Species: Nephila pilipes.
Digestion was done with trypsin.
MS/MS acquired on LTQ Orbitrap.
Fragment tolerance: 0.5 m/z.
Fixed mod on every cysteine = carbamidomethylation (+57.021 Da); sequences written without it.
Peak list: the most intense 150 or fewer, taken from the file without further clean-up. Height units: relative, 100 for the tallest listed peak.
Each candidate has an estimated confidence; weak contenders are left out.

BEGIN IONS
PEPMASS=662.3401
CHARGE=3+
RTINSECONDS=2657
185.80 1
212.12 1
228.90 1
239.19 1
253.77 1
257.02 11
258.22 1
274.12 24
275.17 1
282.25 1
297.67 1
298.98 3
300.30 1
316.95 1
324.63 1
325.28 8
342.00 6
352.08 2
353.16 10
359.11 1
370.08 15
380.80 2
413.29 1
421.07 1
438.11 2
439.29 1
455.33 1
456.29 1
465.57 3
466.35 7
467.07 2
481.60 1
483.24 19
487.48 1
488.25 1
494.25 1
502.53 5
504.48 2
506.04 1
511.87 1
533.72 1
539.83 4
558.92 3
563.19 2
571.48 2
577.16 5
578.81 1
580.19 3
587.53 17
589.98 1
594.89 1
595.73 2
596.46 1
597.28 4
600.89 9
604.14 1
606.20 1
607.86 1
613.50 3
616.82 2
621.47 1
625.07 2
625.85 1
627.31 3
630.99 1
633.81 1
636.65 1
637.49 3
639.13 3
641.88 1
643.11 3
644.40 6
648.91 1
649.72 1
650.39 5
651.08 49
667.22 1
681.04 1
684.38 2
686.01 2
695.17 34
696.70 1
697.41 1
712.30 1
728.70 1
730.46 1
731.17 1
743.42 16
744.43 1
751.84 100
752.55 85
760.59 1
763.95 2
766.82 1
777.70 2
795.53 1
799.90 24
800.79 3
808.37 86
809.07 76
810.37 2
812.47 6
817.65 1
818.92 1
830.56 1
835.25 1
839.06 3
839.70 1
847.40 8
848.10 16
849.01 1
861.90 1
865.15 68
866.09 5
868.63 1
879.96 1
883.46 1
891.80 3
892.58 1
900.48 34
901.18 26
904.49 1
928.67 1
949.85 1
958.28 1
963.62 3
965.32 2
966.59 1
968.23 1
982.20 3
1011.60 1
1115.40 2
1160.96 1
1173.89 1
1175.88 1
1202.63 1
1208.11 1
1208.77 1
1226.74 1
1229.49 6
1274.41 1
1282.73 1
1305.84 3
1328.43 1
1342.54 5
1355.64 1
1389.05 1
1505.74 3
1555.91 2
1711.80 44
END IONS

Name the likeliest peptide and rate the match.
1. ANALINSQGINEGAKDDVR (99%)

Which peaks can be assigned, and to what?
b3 257.02, y2 274.12, b4-NH3 353.16, b4 370.08, y7^2 380.80, b5 483.24, y10^2 558.92, b6-NH3 580.19, y11^2 587.53, b6 597.28, y17^3 600.89, b12^2 613.50, y12^2 651.08, b7 684.38, y13^2 695.17, y14^2 751.84, y15-NH3^2 or y15-H2O^2 799.90, y15^2 808.37, b8 812.47, b17-H2O^2 847.40, b17-NH3^2 848.10, y16^2 865.15, y17^2 900.48, b17 1711.80

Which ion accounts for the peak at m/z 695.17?
Ion y13^2 is the peak at m/z 695.17: the last 13 residues (SQGINEGAKDDVR), charge 2+.

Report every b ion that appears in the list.
b3, b4, b5, b6, b7, b8, b12 and b17.

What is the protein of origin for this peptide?
Major ampullate spidroin 3C variant 1 (MaSp3C1, A0A8X6USJ2), residues 41 to 59.